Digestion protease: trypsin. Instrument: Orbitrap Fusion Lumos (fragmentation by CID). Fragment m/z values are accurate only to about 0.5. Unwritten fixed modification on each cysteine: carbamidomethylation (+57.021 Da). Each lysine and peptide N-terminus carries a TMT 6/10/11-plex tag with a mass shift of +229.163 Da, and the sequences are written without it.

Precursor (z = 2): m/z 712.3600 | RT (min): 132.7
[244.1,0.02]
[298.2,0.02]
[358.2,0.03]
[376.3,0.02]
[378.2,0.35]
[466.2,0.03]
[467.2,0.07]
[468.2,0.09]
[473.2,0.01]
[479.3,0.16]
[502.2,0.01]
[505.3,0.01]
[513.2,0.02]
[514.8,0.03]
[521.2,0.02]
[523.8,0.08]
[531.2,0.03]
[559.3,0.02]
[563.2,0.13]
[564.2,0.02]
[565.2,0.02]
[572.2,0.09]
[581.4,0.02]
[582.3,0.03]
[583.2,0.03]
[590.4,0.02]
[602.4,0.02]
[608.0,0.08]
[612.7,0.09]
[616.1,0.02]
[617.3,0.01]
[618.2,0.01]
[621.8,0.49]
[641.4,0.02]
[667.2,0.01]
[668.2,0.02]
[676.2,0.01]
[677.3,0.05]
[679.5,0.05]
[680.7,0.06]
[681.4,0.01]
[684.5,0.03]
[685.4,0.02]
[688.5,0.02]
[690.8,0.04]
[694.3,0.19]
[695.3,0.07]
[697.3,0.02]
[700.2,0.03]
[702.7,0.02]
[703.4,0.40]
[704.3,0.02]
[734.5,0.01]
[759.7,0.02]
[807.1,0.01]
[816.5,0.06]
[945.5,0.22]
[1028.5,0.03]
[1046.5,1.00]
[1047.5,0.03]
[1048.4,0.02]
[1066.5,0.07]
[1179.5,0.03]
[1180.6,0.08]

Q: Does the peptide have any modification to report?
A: The answer is no.

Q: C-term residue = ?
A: Tyrosine, written Y.

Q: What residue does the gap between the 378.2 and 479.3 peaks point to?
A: The two peaks differ by 101.1; this matches threonine (T), residue mass 101.0.

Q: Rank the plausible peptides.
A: TVEEGAETPVY, 0.99

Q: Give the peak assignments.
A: 378.2 -> y(3), 479.3 -> y(4), 816.5 -> b(6), 945.5 -> b(7), 1046.5 -> b(8), 590.4 -> y(5)-H2O, 1028.5 -> b(8)-H2O, 531.2 -> a(3), 703.4 -> parent-H2O(2+), 1047.5 -> b(8) M+1

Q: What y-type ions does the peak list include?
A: y3 and y4.

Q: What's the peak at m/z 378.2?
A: The peak at m/z 378.2 comes from y(3), that is, the last 3 residues (PVY), charge 1+.